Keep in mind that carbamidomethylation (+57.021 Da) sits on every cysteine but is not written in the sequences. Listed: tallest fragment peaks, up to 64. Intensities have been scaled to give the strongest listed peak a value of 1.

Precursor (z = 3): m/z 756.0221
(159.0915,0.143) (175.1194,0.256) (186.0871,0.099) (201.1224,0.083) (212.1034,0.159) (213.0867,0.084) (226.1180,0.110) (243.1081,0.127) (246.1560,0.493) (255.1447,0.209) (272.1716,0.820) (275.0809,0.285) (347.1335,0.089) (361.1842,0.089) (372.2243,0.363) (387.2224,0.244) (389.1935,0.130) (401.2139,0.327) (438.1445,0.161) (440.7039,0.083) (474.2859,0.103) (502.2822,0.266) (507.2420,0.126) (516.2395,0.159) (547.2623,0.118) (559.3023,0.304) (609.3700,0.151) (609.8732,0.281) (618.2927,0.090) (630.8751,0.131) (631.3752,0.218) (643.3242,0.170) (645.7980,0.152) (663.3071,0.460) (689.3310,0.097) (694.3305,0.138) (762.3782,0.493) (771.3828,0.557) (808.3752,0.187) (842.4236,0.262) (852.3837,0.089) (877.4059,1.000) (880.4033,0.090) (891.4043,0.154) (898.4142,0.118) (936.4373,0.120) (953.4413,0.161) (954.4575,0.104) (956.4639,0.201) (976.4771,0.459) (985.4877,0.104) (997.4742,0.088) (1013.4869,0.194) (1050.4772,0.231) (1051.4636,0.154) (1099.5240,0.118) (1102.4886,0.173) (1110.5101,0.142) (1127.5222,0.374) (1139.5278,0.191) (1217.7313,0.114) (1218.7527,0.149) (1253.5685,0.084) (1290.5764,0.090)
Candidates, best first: {"RMTLGPDANGNYVDVFDEPR": "99%"}
Monoisotopic mass: 2265.0484 Da | Precursor error: -1.7 ppm | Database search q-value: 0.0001 | Source protein: Aminopeptidase (DPMN_193970, A0A9D3Y1E4) | Location: 293-312 | Order not shown by the fragments: R1-T3, P6-D7
Ions assigned: {"y1": 175.1194, "y2": 272.1716, "y3": 401.2139, "y4": 516.2395, "y5": 663.3071, "y6": 762.3782, "y7": 877.4059, "y8": 976.4771, "y9": 1139.5278, "y10": 1253.5685, "b3": 389.1935, "b4": 502.2822, "b5": 559.3023, "b7": 771.3828, "b8": 842.4236, "b9": 956.4639, "b10": 1013.4869, "b10++": 507.2420, "b11": 1127.5222, "b12": 1290.5764, "b12++": 645.7980, "y2-NH3": 255.1447, "y10-H2O++": 618.2927, "b11-NH3": 1110.5101, "a4": 474.2859, "a10": 985.4877, "a11": 1099.5240, "int(AN)": 186.0871, "int(PD)": 213.0867, "int(ANG)": 243.1081}

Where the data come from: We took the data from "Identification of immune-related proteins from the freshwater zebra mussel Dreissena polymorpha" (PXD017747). The sample was prepared from Dreissena polymorpha. Digestion was done with trypsin. Acquired on Q Exactive HF.